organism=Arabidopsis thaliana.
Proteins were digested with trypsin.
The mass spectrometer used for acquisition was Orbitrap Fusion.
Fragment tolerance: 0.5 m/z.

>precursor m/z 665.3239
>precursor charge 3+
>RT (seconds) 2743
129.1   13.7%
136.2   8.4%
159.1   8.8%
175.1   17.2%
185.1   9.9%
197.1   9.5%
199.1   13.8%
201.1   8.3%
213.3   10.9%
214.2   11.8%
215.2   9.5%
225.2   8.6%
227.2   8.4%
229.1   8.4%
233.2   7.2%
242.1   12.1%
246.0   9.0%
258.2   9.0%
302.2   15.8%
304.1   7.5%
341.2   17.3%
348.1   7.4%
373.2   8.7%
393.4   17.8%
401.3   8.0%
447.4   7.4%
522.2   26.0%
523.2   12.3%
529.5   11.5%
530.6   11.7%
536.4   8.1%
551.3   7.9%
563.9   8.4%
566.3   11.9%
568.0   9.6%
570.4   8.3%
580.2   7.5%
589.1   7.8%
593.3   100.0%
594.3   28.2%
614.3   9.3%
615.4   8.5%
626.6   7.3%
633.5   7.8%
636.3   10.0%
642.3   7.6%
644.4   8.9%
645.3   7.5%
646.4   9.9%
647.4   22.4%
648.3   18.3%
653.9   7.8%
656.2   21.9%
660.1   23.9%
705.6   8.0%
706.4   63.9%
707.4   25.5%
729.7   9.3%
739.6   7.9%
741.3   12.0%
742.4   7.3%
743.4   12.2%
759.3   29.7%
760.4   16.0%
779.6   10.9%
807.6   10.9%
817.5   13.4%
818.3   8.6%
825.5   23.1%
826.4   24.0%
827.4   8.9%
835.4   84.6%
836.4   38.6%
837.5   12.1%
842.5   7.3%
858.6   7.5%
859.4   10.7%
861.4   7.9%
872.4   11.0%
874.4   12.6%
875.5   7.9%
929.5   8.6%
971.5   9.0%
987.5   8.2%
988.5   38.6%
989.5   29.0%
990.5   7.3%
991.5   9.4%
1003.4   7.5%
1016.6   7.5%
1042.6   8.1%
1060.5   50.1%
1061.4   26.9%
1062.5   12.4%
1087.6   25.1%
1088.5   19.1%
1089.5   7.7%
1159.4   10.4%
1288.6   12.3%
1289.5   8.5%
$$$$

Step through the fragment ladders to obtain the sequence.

The precursor at m/z 665.3239 with charge 3+ has a neutral mass of 1992.950 Da.

y series (read from the C-terminus; start 19.018, water plus a proton):
y1 175.1: +156.1 = R
y2 246.0: +70.9 = A
y3 393.4: +147.4 = F
y4 522.2: +128.8 = E
y5 593.3: +71.1 = A
y6 706.4: +113.1 = L/I
y7 835.4: +129.0 = E
y 991.5: +156.1 = a gap that could be R, or G + V
Between the last y ion and the whole peptide (MH+): 1002.5 = a gap of unknown composition

b series, read from the N-terminus, beginning at a proton (1.007):
b 302.2: +301.2 = a gap that could be D + W
b 401.3: +99.1 = V
b 644.4: +243.1 = a gap that could be D + K/Q, or E + N, or G + W, or R + S
b 759.3: +114.9 = D
b 874.4: +115.1 = D
b 1003.4: +129.0 = E
b 1060.5: +57.1 = G
b 1288.6: +228.1 = a gap that could be D + L/I, or E + V, or M + P, or N + N

From b 1060.5, y 835.4 and the neutral mass: 99.1 = V

Result: <gap 301.2>V<gap 243.1>DDEGVELAEFAR, incomplete where a mass is shown. Each L may be isoleucine.

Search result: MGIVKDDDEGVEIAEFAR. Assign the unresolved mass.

301.2 = MGI (calculated 301.146)
243.1 = KD (calculated 243.122)
Whole peptide: calculated 1992.946 Da, measured 1992.950.

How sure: secure
Peak identities: y1 175.1; y2-NH3 229.1; y2 246.0; b3 302.2; a4 373.2; y3 393.4; b4 401.3; y4 522.2; y4 M+1 523.2; b11++ 580.2; y5 593.3; y5 M+1 594.3; b6 644.4; y6 706.4; y6 M+1 707.4; b7-H2O 741.3; b7 759.3; b7 M+1 760.4; y7 835.4; y7 M+1 836.4; b8 874.4; b8 M+1 875.5; y9 991.5; b9 1003.4; b10 1060.5; b10 M+1 1061.4; b12 1288.6; b12 M+1 1289.5